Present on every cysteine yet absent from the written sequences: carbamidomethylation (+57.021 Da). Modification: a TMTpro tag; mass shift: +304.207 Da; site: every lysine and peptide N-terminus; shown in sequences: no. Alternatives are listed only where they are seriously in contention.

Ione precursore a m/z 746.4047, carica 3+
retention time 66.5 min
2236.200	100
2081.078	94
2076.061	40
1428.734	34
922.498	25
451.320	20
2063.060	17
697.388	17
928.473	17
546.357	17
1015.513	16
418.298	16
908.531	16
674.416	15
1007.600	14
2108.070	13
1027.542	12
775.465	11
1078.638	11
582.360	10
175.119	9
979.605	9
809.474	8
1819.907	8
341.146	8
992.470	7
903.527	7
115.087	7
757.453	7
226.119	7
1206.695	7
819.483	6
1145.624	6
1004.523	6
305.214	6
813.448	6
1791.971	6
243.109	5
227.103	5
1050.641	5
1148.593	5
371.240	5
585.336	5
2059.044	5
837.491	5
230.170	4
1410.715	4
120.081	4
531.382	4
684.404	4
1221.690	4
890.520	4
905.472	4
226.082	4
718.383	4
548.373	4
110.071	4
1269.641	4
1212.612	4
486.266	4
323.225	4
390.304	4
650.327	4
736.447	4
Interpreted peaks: 1428.734 is y13, 418.298 is b1, 175.119 is y1, 809.474 is b4, 1819.907 is y16, 305.214 is cleaved tag, 1791.971 is b13, 1410.715 is y13-H2O, 531.382 is b2, 1221.690 is b8, 1212.612 is y11-NH3, 390.304 is a1
Putative peptide: ILYDQAGRPSLWSPSSR
Match probability: 0.90
Elemental formula: C94[13C]7H158N26[15N]2O29 | Calculated monoisotopic mass: 2236.1925 Da | Precursor error: -0.1 ppm | Intensity explained: 14% | Bond coverage: 6 of 16 | Protein's organism: Rattus norvegicus | Neutral mass: 2236.192 Da | Order not shown by the fragments: Y3-D4, Q5-R8, P9-S13, P14-S16
Probable co-eluting peptide: LQQTQNQVDEVVDIM(ox)R, 3+, precursor 746.06. Ions: 546.357 is b2, 674.416 is b3, 775.465 is b4, 903.527 is b5, 992.470 is y8, 1145.624 is b7

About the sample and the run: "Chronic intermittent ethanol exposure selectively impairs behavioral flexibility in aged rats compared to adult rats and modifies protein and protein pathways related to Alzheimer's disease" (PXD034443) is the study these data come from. Species of origin: Rattus norvegicus. Sample conditions: material: hippocampus; time: young adult (8 weeks old at start); tmt mix: ethanol gavage and water gavage rats; fraction: 15. Digestion protease: trypsin. Tandem mass spectra were obtained on Q Exactive HF.